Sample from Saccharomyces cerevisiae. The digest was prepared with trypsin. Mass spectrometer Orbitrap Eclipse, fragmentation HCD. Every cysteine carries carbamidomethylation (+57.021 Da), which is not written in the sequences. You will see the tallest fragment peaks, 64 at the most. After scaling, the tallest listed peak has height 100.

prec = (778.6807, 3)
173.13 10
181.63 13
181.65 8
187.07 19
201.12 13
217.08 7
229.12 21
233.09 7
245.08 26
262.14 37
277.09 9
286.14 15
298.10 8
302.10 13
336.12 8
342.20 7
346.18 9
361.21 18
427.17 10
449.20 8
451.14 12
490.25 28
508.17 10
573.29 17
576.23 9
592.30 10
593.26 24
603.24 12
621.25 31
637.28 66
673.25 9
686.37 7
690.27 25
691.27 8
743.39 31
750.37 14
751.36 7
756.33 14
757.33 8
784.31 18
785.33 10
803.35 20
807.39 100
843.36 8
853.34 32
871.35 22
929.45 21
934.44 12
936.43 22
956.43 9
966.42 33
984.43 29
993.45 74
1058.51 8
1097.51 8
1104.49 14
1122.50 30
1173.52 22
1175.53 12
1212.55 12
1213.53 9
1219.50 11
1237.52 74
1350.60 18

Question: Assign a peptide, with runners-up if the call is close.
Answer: YGDDGIYSIIDEGEGIM[+15.9949]EVDK
How sure: confident

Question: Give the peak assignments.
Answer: {"807.39": "y7", "1237.52": "y11", "993.45": "y9", "637.28": "y5", "262.14": "y2", "966.42": "b9-H2O", "853.34": "b8-H2O", "743.39": "y7-CH4SO", "621.25": "b6", "1122.50": "y10", "984.43": "b9", "490.25": "y4", "245.08": "internal-DE", "593.26": "a6", "1173.52": "y11-CH4SO", "936.43": "y8", "871.35": "b8", "929.45": "y9-CH4SO", "229.12": "internal-ID", "187.07": "internal-EG", "1350.60": "y12", "361.21": "y3", "784.31": "b7", "573.29": "y5-CH4SO", "286.14": "internal-DGI", "750.37": "y6", "1104.49": "y10-H2O", "201.12": "internal-SI", "302.10": "internal-DEG", "451.14": "b4", "603.24": "b6-H2O", "1212.55": "b11", "1219.50": "y11-H2O", "173.13": "internal-SI-CO", "508.17": "b5", "956.43": "a9", "277.09": "internal-M[+15.9949]E", "336.12": "b3", "1097.51": "b10", "449.20": "internal-DGIY", "217.08": "internal-DE-CO", "686.37": "y6-CH4SO", "342.20": "internal-IID"}

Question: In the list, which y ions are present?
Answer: y2, y3, y4, y5, y6, y7, y8, y9, y10, y11 and y12.

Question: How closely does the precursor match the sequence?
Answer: Theory gives m/z 778.6825; the error is then -2.3 ppm.